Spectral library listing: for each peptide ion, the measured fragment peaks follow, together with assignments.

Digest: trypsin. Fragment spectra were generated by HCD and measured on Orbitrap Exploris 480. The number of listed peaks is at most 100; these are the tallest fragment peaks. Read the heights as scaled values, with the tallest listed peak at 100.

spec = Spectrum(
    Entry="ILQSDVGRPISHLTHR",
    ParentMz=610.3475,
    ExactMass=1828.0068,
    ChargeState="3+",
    ms2={101.072: (13.0, "immonium Q"), 106.371: 1.2, 110.072: (2.9, "immonium H"), 129.103: 5.6, 129.866: 1.3, 131.119: 2.3, 132.314: 1.4, 147.113: 2.3, 147.179: 1.2, 151.177: 1.3, 175.120: (14.4, "y1"), 177.099: 1.4, 199.182: (44.5, "a2"), 227.177: (15.3, "b2"), 242.152: (4.5, "internal-LQ"), 242.188: 1.4, 243.290: 1.3, 254.153: 2.3, 331.131: 1.7, 355.233: (3.3, "b3"), 359.167: 1.9, 413.226: (3.3, "y3"), 459.246: 1.6, 516.772: 1.6, 522.948: 1.8, 523.273: 2.4, 523.610: 4.0, 526.315: (3.8, "y4"), 528.952: 14.9, 529.284: 29.4, 534.954: (6.1, "y14^3"), 560.974: 2.7, 566.640: 1.4, 572.648: (6.1, "y15^3"), 579.260: 2.1, 580.250: 1.9, 581.280: 2.2, 587.338: (10.2, "y10^2"), 588.257: 15.7, 616.800: 1.9, 628.864: 2.0, 636.870: (25.1, "y11^2"), 643.312: 2.2, 652.310: 4.0, 686.370: 1.6, 694.386: (14.5, "y12^2"), 694.885: (15.7, "y12^2 iso1"), 706.870: 1.7, 709.835: 6.3, 722.330: 3.9, 723.343: 2.0, 729.393: (4.2, "y13-NH3^2"), 729.883: 3.2, 737.729: 2.0, 737.902: (74.2, "y13^2"), 738.040: 1.3, 738.753: 1.1, 743.386: 1.5, 750.402: (2.4, "y6"), 760.354: 6.2, 772.429: 1.9, 784.918: 3.4, 785.400: 2.9, 792.928: (11.3, "y14-H2O^2"), 793.422: (32.7, "y14-NH3^2"), 801.931: (100.0, "y14^2"), 816.891: 2.4, 835.411: 3.1, 840.951: 3.1, 849.960: (2.6, "y15-NH3^2"), 858.477: (31.9, "y15^2"), 858.783: 1.8, 960.537: (5.7, "y8"), 961.528: 3.7}
)
How sure: secure